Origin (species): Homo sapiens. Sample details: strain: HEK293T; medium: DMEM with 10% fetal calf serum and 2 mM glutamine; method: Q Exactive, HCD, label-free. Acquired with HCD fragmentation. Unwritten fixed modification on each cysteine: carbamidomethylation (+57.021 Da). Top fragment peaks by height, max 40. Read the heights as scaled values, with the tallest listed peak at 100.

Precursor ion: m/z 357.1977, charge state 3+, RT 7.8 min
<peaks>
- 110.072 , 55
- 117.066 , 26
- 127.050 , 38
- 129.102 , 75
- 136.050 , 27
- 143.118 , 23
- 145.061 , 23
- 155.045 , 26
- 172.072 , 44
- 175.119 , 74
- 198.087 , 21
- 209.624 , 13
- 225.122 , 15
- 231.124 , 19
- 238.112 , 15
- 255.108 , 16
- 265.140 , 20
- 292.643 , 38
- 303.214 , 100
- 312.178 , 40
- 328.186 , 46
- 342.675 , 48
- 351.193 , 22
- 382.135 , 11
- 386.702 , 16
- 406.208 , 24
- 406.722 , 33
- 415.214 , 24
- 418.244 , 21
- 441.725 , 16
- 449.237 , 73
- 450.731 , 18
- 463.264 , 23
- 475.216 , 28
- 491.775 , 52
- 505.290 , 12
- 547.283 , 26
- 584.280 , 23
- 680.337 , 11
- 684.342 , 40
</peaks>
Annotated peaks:
m/z 175.119: y1 +R
m/z 303.214: y2 +K
m/z 418.244: y3 +D
m/z 209.624: y3 2+
m/z 547.283: y4 +E
m/z 684.342: y5 +H
m/z 342.675: y5 2+
m/z 406.722: y6 2+ +K
m/z 463.264: y7 2+ +L
m/z 491.775: y8 2+ +G
m/z 328.186: y8 3+
m/z 145.061: b2 +SG
m/z 265.140: y4-H2O 2+
m/z 127.050: b2-H2O
m/z 505.290: b5-H2O
m/z 117.066: a2
m/z 351.193: precursor-H2O 3+
m/z 382.135: int. HED
m/z 110.072: imm. H
Sequences that fit:
* SGLKHEDKR	0.99
Modified residues: none
Formula: C44H76N16O15
Precursor mass error: +3.4 ppm
Intensity explained: 54%
Organism: Homo sapiens
Measured neutral mass: 1068.571 Da
Residues the ladder does not order: none